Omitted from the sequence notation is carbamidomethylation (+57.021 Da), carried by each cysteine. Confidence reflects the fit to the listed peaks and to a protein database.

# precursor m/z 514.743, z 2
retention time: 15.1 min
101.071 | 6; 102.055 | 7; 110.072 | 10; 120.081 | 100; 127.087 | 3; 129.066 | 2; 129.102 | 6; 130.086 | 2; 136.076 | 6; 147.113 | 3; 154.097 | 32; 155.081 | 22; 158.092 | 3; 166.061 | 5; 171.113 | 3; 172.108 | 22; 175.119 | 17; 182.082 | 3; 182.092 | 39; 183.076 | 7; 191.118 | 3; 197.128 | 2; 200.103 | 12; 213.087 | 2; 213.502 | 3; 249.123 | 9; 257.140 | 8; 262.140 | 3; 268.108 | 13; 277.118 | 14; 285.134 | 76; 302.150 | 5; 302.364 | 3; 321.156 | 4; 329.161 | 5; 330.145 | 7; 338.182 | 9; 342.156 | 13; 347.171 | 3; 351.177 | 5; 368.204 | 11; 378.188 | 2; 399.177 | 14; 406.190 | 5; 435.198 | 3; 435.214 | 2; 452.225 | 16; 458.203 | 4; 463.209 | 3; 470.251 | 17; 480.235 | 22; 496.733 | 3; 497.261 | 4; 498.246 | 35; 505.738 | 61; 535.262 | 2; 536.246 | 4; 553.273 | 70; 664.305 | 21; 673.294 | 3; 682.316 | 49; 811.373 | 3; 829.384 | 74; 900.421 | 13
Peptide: QAFETNYR [confident]
Mods: none; Chemical formula: C45H65N13O15; Observed mass: 1027.471 Da
Ion assignments: 101.071 [a1], 102.055 [immonium E], 120.081 [immonium F], 136.076 [immonium Y], 158.092 [y1-17], 172.108 [a2], 175.119 [y1], 182.092 [b2-18], 183.076 [b2-17], 200.103 [b2], 249.123 [internal FE-28], 277.118 [internal FE], 321.156 [y2-17], 329.161 [b3-18], 330.145 [b3-17], 338.182 [y2], 347.171 [b3], 406.190 [y6-18(2+)], 435.198 [y3-17], 452.225 [y3], 458.203 [b4-18], 505.738 [parent-18(2+)], 535.262 [y4-18], 536.246 [y4-17], 553.273 [y4], 664.305 [y5-18], 673.294 [b6-18], 682.316 [y5], 811.373 [y6-18], 829.384 [y6], 900.421 [y7]

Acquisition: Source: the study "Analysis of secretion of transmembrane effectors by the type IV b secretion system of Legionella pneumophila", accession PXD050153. The sample was sourced from Legionella pneumophila. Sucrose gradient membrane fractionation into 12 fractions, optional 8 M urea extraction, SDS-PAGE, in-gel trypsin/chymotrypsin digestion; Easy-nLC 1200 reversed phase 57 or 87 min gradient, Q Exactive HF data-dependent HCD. The sample was digested using trypsin. Peptides were fragmented with HCD.